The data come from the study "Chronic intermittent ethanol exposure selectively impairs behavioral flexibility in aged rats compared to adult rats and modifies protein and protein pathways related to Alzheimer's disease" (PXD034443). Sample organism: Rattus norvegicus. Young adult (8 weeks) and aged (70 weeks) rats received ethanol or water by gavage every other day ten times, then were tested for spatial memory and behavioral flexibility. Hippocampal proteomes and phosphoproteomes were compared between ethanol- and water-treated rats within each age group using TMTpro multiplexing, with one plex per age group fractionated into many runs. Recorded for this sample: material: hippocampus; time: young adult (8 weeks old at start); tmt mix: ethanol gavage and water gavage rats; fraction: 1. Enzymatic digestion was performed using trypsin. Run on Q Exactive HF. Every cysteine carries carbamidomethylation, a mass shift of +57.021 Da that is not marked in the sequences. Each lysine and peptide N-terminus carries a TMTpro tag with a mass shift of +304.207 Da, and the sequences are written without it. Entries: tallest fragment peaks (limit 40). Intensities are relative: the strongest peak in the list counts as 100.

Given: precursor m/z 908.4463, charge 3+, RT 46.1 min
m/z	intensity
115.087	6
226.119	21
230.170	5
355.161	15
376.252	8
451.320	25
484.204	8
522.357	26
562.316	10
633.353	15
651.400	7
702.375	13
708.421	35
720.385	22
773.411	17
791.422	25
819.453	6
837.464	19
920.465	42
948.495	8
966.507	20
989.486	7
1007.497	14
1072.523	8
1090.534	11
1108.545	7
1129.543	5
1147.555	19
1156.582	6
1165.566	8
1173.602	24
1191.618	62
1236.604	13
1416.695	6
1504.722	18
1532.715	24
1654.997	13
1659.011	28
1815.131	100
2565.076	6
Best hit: AGEASAESTGAAD[-18.0106]GAPQEEGEAK (likely, 80%)
Assignments: 451.320 [y(1)] | 522.357 [y(2)] | 651.400 [y(3)] | 708.421 [y(4)] | 837.464 [y(5)] | 966.507 [y(6)] | 1191.618 [y(8)] | 1416.695 [y(11)] | 376.252 [b(1)] | 562.316 [b(3)] | 633.353 [b(4)] | 720.385 [b(5)] | 791.422 [b(6)] | 920.465 [b(7)] | 1007.497 [b(8)] | 1108.545 [b(9)] | 1165.566 [b(10)] | 1236.604 [b(11)] | 1532.715 [b(15)] | 819.453 [y(5)-18] | 948.495 [y(6)-18] | 1173.602 [y(8)-18] | 702.375 [b(5)-18] | 773.411 [b(6)-18] | 989.486 [b(8)-18] | 1090.534 [b(9)-18] | 1147.555 [b(10)-18] | 1504.722 [a(15)] | 226.119 [int. PQ] | 355.161 [int. PQE] | 484.204 [int. PQEE]